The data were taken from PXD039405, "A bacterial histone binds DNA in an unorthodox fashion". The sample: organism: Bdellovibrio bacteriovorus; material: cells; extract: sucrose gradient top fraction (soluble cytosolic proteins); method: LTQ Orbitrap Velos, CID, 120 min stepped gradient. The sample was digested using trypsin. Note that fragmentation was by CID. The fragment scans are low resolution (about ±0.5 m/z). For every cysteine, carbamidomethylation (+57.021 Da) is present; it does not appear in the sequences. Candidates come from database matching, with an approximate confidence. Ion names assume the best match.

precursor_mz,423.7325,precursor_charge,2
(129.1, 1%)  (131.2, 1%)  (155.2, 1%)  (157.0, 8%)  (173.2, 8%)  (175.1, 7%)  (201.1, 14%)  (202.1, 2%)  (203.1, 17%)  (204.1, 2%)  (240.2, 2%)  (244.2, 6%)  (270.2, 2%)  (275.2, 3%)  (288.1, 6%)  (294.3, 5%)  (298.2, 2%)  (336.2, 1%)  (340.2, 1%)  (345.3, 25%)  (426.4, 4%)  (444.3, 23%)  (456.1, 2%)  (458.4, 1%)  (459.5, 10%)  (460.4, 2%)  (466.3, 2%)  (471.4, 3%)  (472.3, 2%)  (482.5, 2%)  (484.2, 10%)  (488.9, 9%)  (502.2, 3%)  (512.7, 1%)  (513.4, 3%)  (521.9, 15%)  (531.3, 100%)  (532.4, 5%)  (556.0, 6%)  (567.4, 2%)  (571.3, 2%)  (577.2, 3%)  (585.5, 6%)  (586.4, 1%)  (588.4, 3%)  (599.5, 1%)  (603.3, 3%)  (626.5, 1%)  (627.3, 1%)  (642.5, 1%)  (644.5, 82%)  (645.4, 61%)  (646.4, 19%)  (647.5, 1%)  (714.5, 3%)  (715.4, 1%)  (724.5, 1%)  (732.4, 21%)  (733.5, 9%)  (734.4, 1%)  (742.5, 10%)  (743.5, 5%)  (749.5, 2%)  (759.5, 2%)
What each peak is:
y2 +PK 244.2
y3 +T 345.3
y4 +V 444.3
y5 +S 531.3
y6 +I 644.5
b2 +SD 203.1
b5 +ISV 502.2
b6 +T 603.3
y4-H2O 426.4
y5-H2O 513.4
y7-NH3 742.5
b5-H2O 484.2
b6-H2O 585.5
a2 175.1
a3 288.1
y5 iso1 532.4
b6-H2O iso1 586.4
y7-NH3 iso1 743.5
Candidates, best first:
1. SDISVTPK - 0.99
Chemical formula: C36H63N9O14
Error: +1.2 ppm
Matched intensity: 56%
Bonds covered: 5 of 7
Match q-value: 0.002
Neutral mass: 845.450 Da